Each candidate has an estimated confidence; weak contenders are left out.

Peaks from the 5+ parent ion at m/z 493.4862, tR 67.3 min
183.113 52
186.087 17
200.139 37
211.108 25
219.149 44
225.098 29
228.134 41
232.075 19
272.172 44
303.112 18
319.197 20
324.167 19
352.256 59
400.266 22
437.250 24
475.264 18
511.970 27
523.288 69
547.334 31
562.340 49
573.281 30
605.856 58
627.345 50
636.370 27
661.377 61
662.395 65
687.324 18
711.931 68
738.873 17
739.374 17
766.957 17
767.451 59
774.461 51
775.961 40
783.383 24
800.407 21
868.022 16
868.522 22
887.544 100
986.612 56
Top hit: LNAAKAC[+57.0215]AIQVLSHVLLNFKPR
Posterior probability: 99%
Chemical formula: C111H187N33O28S; Theoretical neutral mass: 2462.3944 Da; Error: +0.1 ppm; Matched intensity: 70%; Cleavages seen: 15 of 21; Neutral mass: 2462.395 Da; Residues the ladder does not order: L1-N2, A3-C7, P21-R22
What each peak is: internal NA (186.087), a2 (200.139), b2-NH3 (211.108), internal SH (225.098), b2 (228.134), internal AC[+57.0215] (232.075), y2 (272.172), internal AC[+57.0215]A (303.112), internal SHV (324.167), y3 (400.266), internal VLSH (437.250), y4 (547.334), y9++ (562.340), y10++ (605.856), y5 (661.377), y11++ (662.395), y12++ (711.931), y13-H2O++ (766.957), y13-NH3++ (767.451), y6 (774.461), y13++ (775.961), b8-NH3 (783.383), b8 (800.407), y15++ (868.022), y15++ M+1 (868.522), y7 (887.544), y8 (986.612)

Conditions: Organism of origin: Drosophila melanogaster. Recorded for this sample: material: ovary; genotype: transgenic Zucchini-TurboID; treatment: bait: Zucchini-TurboID; extract: streptavidin-enriched biotinylated peptides. Protein digestion was performed with trypsin. Fragmentation by HCD; spectra measured on Orbitrap Eclipse.